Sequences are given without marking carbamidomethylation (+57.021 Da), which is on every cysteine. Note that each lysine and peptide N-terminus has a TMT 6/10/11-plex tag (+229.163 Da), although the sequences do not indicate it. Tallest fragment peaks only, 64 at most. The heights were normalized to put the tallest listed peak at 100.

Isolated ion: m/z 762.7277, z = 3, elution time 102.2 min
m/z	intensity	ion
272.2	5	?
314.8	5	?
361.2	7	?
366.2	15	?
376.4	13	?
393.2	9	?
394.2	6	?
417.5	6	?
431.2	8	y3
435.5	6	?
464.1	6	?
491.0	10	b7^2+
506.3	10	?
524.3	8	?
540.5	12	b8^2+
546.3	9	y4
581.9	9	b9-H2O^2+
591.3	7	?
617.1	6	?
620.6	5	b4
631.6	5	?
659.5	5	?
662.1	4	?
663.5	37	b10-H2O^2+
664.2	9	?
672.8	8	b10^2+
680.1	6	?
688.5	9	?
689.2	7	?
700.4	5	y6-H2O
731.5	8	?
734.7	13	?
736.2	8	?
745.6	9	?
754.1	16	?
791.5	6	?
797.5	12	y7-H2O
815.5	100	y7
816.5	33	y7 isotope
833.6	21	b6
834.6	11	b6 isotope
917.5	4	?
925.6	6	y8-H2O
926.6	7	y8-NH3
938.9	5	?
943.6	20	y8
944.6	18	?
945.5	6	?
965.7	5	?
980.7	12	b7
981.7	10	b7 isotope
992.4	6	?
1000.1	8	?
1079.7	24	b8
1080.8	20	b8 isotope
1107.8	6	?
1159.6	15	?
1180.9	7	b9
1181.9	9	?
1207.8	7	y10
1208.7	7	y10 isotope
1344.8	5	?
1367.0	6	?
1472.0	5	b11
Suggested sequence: FVSGNVFVTYQPTADQQR - 0.99
Elemental formula: C100[13C]4H157N26[15N]O31
Calculated mass: 2285.1643 Da
Precursor error: -1.3 ppm
Intensity explained: 57%
Cleavages seen: 9 of 17
Protein match: Isoform 2 of RNA-binding protein with multiple splicing (Rbpms, Q9WVB0-2)
Location: 199-216
Organism: Mus musculus
Measured neutral mass: 2285.161 Da
Stretches of unproven order: F1-G4, N5-V6, P12-A14, Q16-R18

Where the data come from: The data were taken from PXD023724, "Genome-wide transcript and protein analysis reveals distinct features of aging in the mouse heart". The specimen is from Mus musculus. The sample: strain: Diversity Outbred; material: heart; mixed in run: 10 mice of ages 6, 12 and 18 months, both sexes. The protease used was trypsin. Recorded with CID fragmentation (instrument: Orbitrap Fusion). The fragment scans are low resolution (about ±0.5 m/z).